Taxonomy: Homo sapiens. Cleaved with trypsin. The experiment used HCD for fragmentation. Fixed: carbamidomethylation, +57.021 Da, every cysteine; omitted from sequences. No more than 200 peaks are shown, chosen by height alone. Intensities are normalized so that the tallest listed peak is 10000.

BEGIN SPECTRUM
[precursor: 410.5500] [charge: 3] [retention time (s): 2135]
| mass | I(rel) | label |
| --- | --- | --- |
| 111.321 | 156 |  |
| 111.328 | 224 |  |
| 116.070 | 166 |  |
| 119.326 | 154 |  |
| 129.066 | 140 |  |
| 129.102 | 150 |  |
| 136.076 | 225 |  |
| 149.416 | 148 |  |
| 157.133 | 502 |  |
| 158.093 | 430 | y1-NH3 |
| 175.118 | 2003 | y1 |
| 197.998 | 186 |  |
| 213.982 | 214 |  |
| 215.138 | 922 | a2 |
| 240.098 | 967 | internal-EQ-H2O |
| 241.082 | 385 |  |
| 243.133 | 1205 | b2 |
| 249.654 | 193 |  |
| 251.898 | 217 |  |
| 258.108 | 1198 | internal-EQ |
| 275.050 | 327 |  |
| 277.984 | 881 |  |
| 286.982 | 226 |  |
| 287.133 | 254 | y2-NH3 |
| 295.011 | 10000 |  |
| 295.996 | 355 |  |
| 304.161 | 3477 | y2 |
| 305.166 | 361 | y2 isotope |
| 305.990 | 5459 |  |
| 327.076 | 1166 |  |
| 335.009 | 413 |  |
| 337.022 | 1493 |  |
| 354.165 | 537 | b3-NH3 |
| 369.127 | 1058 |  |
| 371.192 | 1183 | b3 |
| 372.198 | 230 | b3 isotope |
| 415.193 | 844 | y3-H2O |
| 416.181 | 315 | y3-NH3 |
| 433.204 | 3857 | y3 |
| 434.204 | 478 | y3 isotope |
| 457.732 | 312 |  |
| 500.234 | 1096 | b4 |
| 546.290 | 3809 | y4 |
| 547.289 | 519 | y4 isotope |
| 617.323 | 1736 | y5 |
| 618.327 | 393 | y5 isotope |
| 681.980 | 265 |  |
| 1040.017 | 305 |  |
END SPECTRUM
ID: LEQELALEER (90%)
Monoisotopic mass: 1228.6299 Da
Intensity explained: 50%
Precursor neutral mass: 1228.628 Da
Stretches of unproven order: L1-E2